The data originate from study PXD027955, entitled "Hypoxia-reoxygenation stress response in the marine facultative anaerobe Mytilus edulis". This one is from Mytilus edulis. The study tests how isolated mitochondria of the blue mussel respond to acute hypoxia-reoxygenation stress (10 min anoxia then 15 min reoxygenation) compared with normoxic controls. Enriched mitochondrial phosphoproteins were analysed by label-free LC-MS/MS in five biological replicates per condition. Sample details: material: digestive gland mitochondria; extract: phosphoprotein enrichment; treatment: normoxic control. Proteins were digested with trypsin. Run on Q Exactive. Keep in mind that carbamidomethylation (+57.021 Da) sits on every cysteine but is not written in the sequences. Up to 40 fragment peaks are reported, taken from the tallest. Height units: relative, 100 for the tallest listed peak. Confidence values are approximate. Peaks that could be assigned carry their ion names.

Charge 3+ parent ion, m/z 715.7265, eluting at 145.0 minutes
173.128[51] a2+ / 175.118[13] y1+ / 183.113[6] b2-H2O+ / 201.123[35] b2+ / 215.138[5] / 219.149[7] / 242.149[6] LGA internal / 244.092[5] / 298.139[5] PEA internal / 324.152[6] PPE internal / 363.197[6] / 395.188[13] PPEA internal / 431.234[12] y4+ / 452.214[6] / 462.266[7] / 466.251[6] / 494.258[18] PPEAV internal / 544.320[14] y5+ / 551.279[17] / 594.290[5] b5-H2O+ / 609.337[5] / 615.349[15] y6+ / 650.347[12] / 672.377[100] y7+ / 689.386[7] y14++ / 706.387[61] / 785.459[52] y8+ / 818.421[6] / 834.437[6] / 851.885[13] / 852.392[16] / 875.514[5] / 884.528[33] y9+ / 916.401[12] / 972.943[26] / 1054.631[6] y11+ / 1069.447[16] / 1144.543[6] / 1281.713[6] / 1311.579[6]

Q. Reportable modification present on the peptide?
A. Nope.

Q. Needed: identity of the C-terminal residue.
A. R (arginine).

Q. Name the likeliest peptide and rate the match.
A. TVYTFVGPPEAVVLGALNAAR [0.99]